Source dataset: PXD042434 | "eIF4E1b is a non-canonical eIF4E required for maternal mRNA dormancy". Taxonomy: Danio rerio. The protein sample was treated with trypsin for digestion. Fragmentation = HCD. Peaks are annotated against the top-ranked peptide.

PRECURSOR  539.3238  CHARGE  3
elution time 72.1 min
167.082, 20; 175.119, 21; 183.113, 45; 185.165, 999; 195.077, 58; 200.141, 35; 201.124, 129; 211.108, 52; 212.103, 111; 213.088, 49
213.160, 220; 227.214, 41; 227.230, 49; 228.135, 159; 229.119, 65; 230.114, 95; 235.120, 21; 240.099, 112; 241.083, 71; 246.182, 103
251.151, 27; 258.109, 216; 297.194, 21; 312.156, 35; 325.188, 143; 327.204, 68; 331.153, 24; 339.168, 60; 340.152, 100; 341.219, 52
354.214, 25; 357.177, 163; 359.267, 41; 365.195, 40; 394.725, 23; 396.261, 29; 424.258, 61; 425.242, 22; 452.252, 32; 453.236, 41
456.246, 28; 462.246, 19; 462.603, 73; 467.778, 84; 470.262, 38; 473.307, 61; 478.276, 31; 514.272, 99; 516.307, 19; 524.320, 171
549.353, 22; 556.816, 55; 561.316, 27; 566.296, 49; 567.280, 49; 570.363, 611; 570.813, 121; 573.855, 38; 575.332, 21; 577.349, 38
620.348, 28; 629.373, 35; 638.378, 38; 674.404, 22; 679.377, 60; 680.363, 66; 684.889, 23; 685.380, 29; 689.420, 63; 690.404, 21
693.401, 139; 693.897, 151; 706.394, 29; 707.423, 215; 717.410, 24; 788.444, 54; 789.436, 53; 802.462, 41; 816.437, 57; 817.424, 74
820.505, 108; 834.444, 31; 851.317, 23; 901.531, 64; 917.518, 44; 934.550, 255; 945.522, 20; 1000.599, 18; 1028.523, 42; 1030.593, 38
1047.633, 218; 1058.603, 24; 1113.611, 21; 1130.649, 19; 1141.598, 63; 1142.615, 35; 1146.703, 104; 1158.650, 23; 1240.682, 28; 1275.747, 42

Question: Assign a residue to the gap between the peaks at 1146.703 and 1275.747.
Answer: Delta = 129.044; match: glutamate (E) (residue mass 129.043).

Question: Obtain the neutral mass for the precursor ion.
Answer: With 1.00728 as the proton mass, (m/z − 1.00728) × 3 = 1614.950 Da.

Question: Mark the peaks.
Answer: 246.182: y2 | 359.267: y3 | 473.307: y4 | 570.363: y5 | 707.423: y6 | 354.214: y6++ | 820.505: y7 | 934.550: y8 | 467.778: y8++ | 1047.633: y9 | 524.320: y9++ | 1146.703: y10 | 573.855: y10++ | 1275.747: y11 | 638.378: y11++ | 213.160: b2 | 341.219: b3 | 470.262: b4 | 917.518: y8-NH3 | 629.373: y11-H2O++ | 693.401: y12-H2O++ | 693.897: y12-NH3++ | 452.252: b4-H2O | 453.236: b4-NH3 | 1240.682: b11-NH3 | 620.348: b11-H2O++ | 185.165: a2 | 200.141: int(VQ-CO) | 201.124: int(EV-CO) | 211.108: int(EV-H2O) | 212.103: int(PN) | 228.135: int(VQ) | 229.119: int(EV) | 230.114: int(QE-CO) | 235.120: int(HP) | 240.099: int(QE-H2O) | 251.151: int(LH) | 258.109: int(QE) | 325.188: int(PNL) | 327.204: int(VLN) | 339.168: int(VQE-H2O) | 357.177: int(VQE) | 365.195: int(NLH) | 424.258: int(PNLV) | 456.246: int(VQEV) | 462.246: int(NLHP) | 478.276: int(LNLH)

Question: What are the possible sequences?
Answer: LVQEVLNLHPNLVK (very strong, 99%)

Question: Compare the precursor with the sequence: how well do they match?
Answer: The calculated m/z is 539.3225, so the error is +2.4 ppm.

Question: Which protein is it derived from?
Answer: Lysosomal-associated membrane protein 1b (lamp1b, E9QCP4), residues 90 to 103.

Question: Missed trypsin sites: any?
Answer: Zero missed sites.